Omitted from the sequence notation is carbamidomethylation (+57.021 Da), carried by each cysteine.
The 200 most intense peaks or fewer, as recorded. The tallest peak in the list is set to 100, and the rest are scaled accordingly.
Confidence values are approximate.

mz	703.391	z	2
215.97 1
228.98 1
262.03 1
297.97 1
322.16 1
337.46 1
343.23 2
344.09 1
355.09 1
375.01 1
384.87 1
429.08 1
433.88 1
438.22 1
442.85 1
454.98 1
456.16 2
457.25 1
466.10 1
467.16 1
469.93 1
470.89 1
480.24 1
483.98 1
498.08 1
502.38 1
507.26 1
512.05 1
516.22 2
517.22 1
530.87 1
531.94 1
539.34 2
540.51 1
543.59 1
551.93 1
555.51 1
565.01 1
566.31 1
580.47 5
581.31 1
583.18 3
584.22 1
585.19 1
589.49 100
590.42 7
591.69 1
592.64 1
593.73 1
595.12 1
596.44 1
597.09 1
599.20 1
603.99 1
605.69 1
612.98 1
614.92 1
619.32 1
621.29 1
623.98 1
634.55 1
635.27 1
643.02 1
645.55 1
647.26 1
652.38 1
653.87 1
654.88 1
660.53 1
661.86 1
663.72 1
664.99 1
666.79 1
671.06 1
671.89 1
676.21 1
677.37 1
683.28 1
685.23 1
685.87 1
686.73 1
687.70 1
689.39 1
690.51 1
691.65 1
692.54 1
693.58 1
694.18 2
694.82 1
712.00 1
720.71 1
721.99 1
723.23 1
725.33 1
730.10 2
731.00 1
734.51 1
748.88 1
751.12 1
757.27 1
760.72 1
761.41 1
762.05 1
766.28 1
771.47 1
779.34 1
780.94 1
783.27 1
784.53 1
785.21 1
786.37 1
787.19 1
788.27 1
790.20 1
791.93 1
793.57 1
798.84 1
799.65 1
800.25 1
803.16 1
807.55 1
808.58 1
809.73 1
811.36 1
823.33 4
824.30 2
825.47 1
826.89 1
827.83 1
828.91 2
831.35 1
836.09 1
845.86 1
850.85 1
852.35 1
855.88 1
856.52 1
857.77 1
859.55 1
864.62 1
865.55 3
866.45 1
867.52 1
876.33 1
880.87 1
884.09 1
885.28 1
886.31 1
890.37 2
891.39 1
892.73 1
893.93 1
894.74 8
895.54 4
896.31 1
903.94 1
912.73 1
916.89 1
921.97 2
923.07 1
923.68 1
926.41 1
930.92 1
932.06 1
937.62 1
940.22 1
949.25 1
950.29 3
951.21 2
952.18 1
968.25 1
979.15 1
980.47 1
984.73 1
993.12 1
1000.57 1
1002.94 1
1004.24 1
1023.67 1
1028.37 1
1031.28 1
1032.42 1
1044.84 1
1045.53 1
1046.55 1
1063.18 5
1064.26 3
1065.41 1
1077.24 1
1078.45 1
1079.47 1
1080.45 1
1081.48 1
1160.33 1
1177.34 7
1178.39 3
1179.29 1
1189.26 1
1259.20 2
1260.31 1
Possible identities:
  VEPGTVFGYLPVK (0.99)
Theoretical neutral mass: 1404.7653 Da; Explained intensity: 53%; Bond coverage: 4 of 12; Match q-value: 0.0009; Residues whose order the peaks leave open: V1-E2, P3-V6, F7-Y9, P11-K13
Assignments:
* 343.23 = y3
* 583.18 = b6
* 584.22 = b6 isotope
* 589.49 = y11 2+
* 694.18 = p-H2O 2+
* 823.33 = y7
* 824.30 = y7 isotope
* 950.29 = b9
* 951.21 = b9 isotope
* 1177.34 = y11
* 1178.39 = y11 isotope

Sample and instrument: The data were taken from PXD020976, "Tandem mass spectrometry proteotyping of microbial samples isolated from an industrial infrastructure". The peptides come from proteins digested with trypsin. Instrument used: LTQ Orbitrap. Fragments were measured at unit resolution, so match them within 0.5 m/z.